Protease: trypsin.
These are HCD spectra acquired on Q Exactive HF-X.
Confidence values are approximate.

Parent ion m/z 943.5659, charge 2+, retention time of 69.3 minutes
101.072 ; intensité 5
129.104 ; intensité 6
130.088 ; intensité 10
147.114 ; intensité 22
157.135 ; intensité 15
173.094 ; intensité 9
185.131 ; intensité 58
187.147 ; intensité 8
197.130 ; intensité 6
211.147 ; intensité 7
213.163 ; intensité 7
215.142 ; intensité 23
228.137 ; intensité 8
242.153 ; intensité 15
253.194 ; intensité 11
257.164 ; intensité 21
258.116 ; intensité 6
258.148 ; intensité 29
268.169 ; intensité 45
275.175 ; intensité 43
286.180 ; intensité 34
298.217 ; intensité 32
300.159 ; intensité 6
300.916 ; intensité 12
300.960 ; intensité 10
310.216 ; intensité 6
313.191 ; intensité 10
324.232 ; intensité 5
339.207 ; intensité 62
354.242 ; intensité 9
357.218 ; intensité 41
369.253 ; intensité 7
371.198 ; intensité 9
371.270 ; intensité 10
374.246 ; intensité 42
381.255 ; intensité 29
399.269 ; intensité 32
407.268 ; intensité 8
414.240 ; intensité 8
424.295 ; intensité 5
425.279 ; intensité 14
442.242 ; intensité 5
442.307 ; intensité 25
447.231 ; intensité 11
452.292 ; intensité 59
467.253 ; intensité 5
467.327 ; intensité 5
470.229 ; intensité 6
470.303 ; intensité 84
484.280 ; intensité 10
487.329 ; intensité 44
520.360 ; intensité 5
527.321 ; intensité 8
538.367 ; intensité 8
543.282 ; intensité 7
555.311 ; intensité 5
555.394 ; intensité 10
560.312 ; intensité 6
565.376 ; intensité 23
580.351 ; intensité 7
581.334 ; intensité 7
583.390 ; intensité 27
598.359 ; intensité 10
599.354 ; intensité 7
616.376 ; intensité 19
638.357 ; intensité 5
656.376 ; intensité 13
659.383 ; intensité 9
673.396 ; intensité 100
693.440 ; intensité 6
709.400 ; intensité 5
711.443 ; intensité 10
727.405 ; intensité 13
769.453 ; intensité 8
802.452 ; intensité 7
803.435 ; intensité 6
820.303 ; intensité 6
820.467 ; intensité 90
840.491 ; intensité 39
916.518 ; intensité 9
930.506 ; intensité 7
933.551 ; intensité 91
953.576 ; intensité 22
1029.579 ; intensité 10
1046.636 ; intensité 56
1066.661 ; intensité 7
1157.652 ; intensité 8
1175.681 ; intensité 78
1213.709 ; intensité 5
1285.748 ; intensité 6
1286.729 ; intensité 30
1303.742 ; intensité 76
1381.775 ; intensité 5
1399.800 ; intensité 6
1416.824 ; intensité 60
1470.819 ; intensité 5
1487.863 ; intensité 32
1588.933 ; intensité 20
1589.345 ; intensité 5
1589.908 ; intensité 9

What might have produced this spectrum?
LALTALQEILFGELVQK (99%)

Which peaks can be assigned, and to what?
Q immonium = 101.072, y1-H2O = 129.104, y1-NH3 = 130.088, y1 = 147.114, a2 = 157.135, internal TA = 173.094, b2 = 185.131, internal LT-CO = 187.147, internal LT-H2O = 197.130, internal LV = 213.163, internal LT = 215.142, internal VQ = 228.137, internal LQ = 242.153, y2-H2O = 257.164, y2-NH3 = 258.148, internal ALT-H2O = 268.169, y2 = 275.175, internal ALT = 286.180, b3 = 298.217, internal GEL = 300.159, internal ALQ = 313.191, y3-NH3 = 357.218, internal LQE = 371.198, a4 = 371.270, y3 = 374.246, b4-H2O = 381.255, b4 = 399.269, internal TALQ = 414.240, a5 = 442.307, internal LFGE = 447.231, b5-H2O = 452.292, b5 = 470.303, internal LQEI = 484.280, y4 = 487.329, a6 = 555.394, b6-H2O = 565.376, b6 = 583.390, y5-H2O = 598.359, y5 = 616.376, y6 = 673.396, b7-H2O = 693.440, b7 = 711.443, y7-H2O = 802.452, y7-NH3 = 803.435, y7 = 820.467, b8 = 840.491, y8-NH3 = 916.518, y8 = 933.551, b9 = 953.576, y9 = 1046.636, b10 = 1066.661, y10 = 1175.681, y11 = 1303.742, b13 = 1399.800, y12 = 1416.824, y13 = 1487.863